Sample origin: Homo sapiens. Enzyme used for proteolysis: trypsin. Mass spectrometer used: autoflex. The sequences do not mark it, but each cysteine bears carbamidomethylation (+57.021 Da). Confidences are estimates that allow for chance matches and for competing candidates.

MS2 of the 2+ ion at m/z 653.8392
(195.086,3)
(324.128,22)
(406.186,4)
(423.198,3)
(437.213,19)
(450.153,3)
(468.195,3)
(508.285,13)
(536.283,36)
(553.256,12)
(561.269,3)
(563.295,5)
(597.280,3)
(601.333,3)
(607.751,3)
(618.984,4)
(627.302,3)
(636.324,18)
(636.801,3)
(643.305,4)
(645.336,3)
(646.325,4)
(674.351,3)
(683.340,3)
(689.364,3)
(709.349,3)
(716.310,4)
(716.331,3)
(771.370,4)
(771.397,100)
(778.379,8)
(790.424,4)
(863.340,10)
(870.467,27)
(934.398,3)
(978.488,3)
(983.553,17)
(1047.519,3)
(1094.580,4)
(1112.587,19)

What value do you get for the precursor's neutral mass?
Subtract 1.00728 from the m/z and multiply the result by 2: 1305.664 Da.

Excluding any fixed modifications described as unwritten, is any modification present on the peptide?
Modifications to report: none.

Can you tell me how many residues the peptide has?
A total of 11 residues.

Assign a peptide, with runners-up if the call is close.
GHELVPLEQER
Chance of being right: 99%

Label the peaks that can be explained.
* 561.269 = y4
* 674.351 = y5
* 771.397 = y6
* 870.467 = y7
* 983.553 = y8
* 1112.587 = y9
* 195.086 = b2
* 324.128 = b3
* 437.213 = b4
* 536.283 = b5
* 1094.580 = y9-H2O
* 508.285 = a5
* 645.336 = prec-NH3++

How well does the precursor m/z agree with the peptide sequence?
Using the theoretical m/z of 653.8411, one obtains an error of -3.0 ppm.

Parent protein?
E3 ubiquitin-protein ligase TRIM47 (TRIM47, Q96LD4), residues 211 to 221.

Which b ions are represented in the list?
b2, b3, b4 and b5.

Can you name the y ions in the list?
y4, y5, y6, y7, y8 and y9.